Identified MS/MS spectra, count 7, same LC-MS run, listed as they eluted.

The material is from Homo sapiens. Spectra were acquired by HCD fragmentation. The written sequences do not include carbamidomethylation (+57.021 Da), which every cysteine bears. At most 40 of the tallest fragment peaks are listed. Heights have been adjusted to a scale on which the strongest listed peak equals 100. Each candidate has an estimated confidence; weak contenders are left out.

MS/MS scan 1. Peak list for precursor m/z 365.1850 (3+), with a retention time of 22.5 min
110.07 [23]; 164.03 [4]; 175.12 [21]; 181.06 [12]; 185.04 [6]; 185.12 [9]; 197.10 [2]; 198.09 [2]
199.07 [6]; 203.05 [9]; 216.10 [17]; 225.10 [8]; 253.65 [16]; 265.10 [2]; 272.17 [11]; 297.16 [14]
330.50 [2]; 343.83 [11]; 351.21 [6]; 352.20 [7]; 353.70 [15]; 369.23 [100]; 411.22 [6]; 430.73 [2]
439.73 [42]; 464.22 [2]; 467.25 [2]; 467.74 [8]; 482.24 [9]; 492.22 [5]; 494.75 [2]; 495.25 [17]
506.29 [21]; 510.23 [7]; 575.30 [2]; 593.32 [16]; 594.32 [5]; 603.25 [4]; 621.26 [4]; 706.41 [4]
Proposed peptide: SQGDLSHPPR (confidence 99%)
Chemical formula: C45H72N16O16
Precursor neutral mass: 1092.533 Da
Order not shown by the fragments: S1-Q2
Marked peaks: imm H at 110.07 | y1 at 175.12 | y3++ at 185.12 | int SH-CO at 197.10 | b2-H2O at 198.09 | b2-NH3 at 199.07 | b2 at 216.10 | int SH at 225.10 | y4++ at 253.65 | y2 at 272.17 | y5++ at 297.16 | y3-H2O at 351.21 | y3-NH3 at 352.20 | y6++ at 353.70 | y3 at 369.23 | y7++ at 411.22 | y8-H2O++ at 430.73 | y8++ at 439.73 | y9-H2O++ at 494.75 | y9-NH3++ at 495.25 | y4 at 506.29 | y5-H2O at 575.30 | y5 at 593.32 | y6 at 706.41

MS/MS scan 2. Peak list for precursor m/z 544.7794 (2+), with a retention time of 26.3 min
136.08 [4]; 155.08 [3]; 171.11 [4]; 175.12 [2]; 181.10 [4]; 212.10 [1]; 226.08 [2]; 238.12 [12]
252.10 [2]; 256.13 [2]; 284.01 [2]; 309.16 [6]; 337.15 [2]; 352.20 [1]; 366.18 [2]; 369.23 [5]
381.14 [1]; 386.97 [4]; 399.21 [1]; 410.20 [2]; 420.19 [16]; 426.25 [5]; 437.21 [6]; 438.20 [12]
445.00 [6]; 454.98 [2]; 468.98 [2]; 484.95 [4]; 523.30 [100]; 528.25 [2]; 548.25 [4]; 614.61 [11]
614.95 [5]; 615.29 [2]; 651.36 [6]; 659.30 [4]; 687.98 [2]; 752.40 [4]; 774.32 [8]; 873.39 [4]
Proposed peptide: (pyro)-QAGPTQPGPPR (confidence 99%)
Chemical formula: C47H73N15O15
Precursor neutral mass: 1087.544 Da
Order not shown by the fragments: Q1-P4
Marked peaks: a2 at 155.08 | y1 at 175.12 | a3 at 212.10 | int GPT-H2O at 238.12 | int GPT at 256.13 | a4 at 309.16 | b4 at 337.15 | y3-NH3 at 352.20 | y3 at 369.23 | a5 at 410.20 | b5-H2O at 420.19 | y4 at 426.25 | b5 at 438.20 | y5 at 523.30 | b6-H2O at 548.25 | y6 at 651.36 | y7 at 752.40

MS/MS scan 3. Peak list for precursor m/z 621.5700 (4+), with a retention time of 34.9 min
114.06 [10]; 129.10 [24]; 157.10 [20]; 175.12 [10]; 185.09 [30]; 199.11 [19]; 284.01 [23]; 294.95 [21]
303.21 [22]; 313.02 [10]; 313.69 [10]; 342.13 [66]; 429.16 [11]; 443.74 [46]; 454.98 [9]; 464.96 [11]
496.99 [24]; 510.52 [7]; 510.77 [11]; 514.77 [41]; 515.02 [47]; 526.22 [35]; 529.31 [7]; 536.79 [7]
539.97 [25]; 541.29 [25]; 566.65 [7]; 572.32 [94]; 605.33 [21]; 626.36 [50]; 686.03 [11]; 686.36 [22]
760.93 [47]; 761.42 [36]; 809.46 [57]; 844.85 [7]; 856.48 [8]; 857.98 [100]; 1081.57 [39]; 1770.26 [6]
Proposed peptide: (carb)-AEPSPEDPPPTLKPETQPPEKR (confidence 90%)
Chemical formula: C108H171N29O38
Precursor neutral mass: 2482.251 Da
Order not shown by the fragments: A1-S4, P5-D7, P10-L12, P14-Q17, P19-E20
Marked peaks: int PS-CO at 157.10 | y1 at 175.12 | int PS at 185.09 | int PT at 199.11 | y2 at 303.21 | y5++ at 313.69 | int PED at 342.13 | int SPED at 429.16 | int PSPED at 526.22 | y4 at 529.31 | y14+++ at 539.97 | y9++ at 541.29 | y15+++ at 572.32 | y10++ at 605.33 | y5 at 626.36 | y18+++ at 686.03 | y18+++ isotope at 686.36 | y13++ at 760.93 | y14++ at 809.46 | y15++ at 857.98 | y9 at 1081.57

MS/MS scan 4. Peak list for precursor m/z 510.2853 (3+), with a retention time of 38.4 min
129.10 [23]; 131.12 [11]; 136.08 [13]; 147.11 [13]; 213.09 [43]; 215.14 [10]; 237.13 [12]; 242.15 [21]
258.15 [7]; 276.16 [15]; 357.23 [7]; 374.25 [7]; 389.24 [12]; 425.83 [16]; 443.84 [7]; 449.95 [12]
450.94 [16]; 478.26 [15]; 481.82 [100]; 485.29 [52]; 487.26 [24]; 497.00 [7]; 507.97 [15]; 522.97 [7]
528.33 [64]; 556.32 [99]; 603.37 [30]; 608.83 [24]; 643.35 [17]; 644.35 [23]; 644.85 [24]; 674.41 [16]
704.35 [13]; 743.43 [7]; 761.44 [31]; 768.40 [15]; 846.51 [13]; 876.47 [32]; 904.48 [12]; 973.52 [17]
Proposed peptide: SRLQAPDSATLLEK (confidence 99%)
Chemical formula: C65H113N19O23
Precursor neutral mass: 1527.834 Da
Order not shown by the fragments: S1-R2, T10-L11
Marked peaks: y1-H2O at 129.10 | y1 at 147.11 | int PD at 213.09 | int TL at 215.14 | int LQ at 242.15 | y2-H2O at 258.15 | y2 at 276.16 | b3 at 357.23 | y3 at 389.24 | y9-H2O++ at 478.26 | b4 at 485.29 | y9++ at 487.26 | a5 at 528.33 | b5 at 556.32 | y5 at 603.37 | y12++ at 643.35 | y6 at 674.41 | y7-H2O at 743.43 | y7 at 761.44 | b7 at 768.40 | y8 at 876.47 | y9 at 973.52

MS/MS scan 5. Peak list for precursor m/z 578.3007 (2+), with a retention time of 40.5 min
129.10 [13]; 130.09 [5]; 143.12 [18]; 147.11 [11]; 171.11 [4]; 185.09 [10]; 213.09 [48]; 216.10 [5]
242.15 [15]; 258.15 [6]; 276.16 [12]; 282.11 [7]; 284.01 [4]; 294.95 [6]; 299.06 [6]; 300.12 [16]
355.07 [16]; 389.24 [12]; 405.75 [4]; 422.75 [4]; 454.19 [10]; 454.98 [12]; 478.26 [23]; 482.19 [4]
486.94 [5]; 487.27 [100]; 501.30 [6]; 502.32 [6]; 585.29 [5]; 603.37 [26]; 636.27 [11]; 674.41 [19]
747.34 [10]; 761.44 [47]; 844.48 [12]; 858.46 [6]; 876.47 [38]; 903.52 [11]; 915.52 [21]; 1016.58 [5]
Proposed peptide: (pyro)-QAPDSATLLEK (confidence 99%)
Chemical formula: C50H82N12O19
Precursor neutral mass: 1154.587 Da
Order not shown by the fragments: Q1-A2
Marked peaks: y1-H2O at 129.10 | y1-NH3 at 130.09 | y1 at 147.11 | int PD-CO at 185.09 | int PD at 213.09 | y2-H2O at 258.15 | y2 at 276.16 | int PDS-H2O at 282.11 | int PDS at 300.12 | y3 at 389.24 | a5 at 454.19 | y9-H2O++ at 478.26 | b5 at 482.19 | y9++ at 487.27 | y4 at 502.32 | int PDSATL at 585.29 | y5 at 603.37 | b7-H2O at 636.27 | y6 at 674.41 | y7 at 761.44 | y8-H2O at 858.46 | y8 at 876.47

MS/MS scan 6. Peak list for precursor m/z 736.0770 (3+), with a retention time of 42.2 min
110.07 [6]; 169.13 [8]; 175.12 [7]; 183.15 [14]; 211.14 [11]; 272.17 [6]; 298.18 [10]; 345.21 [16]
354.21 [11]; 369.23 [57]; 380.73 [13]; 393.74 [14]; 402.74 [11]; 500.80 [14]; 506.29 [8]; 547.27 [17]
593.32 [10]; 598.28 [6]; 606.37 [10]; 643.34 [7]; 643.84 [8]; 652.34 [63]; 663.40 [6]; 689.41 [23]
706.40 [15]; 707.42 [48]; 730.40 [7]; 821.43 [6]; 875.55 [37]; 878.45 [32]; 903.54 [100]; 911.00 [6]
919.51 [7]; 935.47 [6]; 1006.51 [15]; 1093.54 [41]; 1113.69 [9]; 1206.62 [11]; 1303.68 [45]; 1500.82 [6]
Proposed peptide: RPPAALTPVPLSQGDLSHPPR (confidence 99%)
Chemical formula: C98H160N30O28
Precursor neutral mass: 2205.209 Da
Order not shown by the fragments: R1-L6
Marked peaks: imm H at 110.07 | y1 at 175.12 | int PL-CO at 183.15 | int PL at 211.14 | y2 at 272.17 | int TPV at 298.18 | b7-H2O++ at 345.21 | b7++ at 354.21 | y3 at 369.23 | b8-H2O++ at 393.74 | b8++ at 402.74 | b10++ at 500.80 | y4 at 506.29 | y10++ at 547.27 | y5 at 593.32 | int PLSQGD at 598.28 | b6 at 606.37 | y12-H2O++ at 643.34 | y12-H2O++ isotope at 643.84 | y12++ at 652.34 | b7-H2O at 689.41 | y6 at 706.40 | b7 at 707.42 | prec-NH3+++ at 730.40 | y7 at 821.43 | a9 at 875.55 | y8 at 878.45 | b9 at 903.54 | b18++ at 919.51 | y9 at 1006.51 | y10 at 1093.54 | y11 at 1206.62 | y12 at 1303.68 | b15 at 1500.82

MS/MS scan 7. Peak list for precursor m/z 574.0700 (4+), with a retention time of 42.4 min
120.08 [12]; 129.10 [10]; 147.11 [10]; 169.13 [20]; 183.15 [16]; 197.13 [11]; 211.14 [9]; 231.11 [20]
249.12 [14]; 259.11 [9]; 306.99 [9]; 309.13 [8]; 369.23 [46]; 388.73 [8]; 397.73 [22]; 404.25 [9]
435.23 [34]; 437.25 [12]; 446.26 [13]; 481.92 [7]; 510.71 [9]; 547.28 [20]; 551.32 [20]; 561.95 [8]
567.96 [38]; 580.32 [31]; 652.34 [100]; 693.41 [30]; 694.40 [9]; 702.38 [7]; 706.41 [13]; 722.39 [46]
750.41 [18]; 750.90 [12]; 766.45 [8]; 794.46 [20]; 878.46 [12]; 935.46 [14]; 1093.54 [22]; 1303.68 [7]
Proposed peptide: SRPPAALTPVPLSQGDLSHPPR (confidence 90%)
Chemical formula: C101H165N31O30
Precursor neutral mass: 2292.251 Da
Order not shown by the fragments: S1-A6, P11-L12, S13-Q14, G15-D16, L17-H19, P20-R22
Marked peaks: int PV-CO at 169.13 | int PL-CO at 183.15 | int PV at 197.13 | int PL at 211.14 | y3 at 369.23 | b8-H2O++ at 388.73 | b8++ at 397.73 | y12+++ at 435.23 | b9-H2O++ at 437.25 | b9++ at 446.26 | y10++ at 547.28 | int PPAALT at 551.32 | b6 at 580.32 | y12++ at 652.34 | b7 at 693.41 | y6 at 706.41 | y14++ at 750.41 | b8 at 794.46 | y8 at 878.46 | y10 at 1093.54 | y12 at 1303.68